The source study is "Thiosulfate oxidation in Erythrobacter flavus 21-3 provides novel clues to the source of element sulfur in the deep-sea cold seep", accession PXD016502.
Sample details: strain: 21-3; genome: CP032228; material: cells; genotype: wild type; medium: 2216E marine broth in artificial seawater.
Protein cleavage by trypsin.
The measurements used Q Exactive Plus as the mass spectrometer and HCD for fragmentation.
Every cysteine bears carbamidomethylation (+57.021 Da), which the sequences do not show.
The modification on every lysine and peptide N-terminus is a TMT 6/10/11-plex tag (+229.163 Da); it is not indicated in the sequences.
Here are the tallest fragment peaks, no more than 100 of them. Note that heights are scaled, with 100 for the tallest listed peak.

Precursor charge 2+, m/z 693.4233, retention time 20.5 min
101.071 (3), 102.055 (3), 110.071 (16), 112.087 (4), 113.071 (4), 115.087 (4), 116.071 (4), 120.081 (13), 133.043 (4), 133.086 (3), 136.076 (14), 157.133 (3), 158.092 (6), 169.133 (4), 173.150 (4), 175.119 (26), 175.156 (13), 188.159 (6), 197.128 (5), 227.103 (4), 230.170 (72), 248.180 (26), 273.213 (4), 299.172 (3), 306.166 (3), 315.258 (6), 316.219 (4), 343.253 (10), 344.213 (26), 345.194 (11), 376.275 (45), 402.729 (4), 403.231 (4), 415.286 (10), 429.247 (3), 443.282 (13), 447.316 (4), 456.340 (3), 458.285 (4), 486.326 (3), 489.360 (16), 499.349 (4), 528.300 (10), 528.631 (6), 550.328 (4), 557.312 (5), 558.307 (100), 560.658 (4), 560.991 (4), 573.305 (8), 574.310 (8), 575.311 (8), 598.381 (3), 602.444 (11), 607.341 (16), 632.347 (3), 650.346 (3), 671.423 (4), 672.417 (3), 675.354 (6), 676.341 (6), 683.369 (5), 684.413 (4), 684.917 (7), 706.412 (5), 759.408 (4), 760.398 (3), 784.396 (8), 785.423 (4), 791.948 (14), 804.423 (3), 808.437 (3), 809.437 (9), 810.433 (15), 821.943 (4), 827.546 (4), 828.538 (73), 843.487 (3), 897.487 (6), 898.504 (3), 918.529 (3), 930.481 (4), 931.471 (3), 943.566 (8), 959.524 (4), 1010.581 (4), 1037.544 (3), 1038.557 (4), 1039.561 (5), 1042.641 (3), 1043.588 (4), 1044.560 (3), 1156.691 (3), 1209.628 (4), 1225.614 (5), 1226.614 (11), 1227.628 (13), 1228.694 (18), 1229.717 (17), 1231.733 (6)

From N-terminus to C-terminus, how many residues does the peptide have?
Number of residues: 8.

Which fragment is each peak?
y1 376.275, y2 489.360, y3 602.444, y5 828.538, y6 943.566, y7 1042.641, b1 344.213, b2 443.282, b3 558.307, b5 784.396, b6 897.487, b7 1010.581, a1 316.219, a2 415.286, p-H2O++ 684.413, p-NH3++ 684.917, immonium E 102.055, whole tag 230.170

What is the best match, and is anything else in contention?
1. NVDPELLK: very high

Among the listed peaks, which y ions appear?
y1, y2, y3, y5, y6 and y7.